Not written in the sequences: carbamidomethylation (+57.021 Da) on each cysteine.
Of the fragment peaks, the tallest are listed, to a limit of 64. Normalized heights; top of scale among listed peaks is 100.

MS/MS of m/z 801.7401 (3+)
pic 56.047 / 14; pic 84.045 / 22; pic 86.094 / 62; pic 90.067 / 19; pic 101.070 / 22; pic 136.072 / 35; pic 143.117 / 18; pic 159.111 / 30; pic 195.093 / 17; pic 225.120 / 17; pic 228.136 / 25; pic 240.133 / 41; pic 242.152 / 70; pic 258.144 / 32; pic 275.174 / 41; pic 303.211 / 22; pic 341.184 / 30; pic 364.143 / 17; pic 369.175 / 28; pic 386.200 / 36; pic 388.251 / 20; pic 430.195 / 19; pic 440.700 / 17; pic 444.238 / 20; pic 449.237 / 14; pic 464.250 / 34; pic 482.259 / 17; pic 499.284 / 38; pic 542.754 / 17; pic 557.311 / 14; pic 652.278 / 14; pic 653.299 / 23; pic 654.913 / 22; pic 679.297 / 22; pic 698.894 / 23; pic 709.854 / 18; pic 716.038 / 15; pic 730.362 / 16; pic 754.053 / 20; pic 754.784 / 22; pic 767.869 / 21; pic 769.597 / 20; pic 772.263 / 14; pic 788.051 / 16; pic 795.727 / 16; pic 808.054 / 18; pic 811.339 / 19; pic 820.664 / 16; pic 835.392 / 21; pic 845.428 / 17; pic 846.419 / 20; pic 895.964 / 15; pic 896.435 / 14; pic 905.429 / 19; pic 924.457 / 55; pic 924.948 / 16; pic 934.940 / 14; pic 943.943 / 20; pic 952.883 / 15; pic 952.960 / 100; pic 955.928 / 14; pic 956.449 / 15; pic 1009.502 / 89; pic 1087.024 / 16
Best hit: GSLQLGGTGVDGTLELDDVASDKR [0.90]
Modified residues: none; Molecular formula: C99H167N29O40; Calculated mass: 2402.1925 Da; Mass error: +2.5 ppm; Matched intensity: 41%; Precursor neutral mass: 2402.198 Da; Stretches of unproven order: G1-L3, G7-T8, G9-D11, G12-L16, D17-D22, K23-R24
Fragment annotation: y(2) (303.211) | y(8) (905.429) | y(13)^2 (709.854) | y(16)^2 (845.428) | y(18)^2 (924.457) | y(19)^2 (952.960) | y(20)^2 (1009.502) | b(3) (258.144) | b(4) (386.200) | b(5) (499.284) | y(19)-H2O^2 (943.943) | b(3)-H2O (240.133) | b(4)-NH3 (369.175) | b(5)-NH3 (482.259) | precursor-H2O^3 (795.727) | E-H2O immonium (84.045) | L/I immonium (86.094) | Q immonium (101.070)

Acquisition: Source species: Haloferax mediterranei ATCC 33500. Enzymatic digestion was performed using trypsin. The method of fragmentation was CID.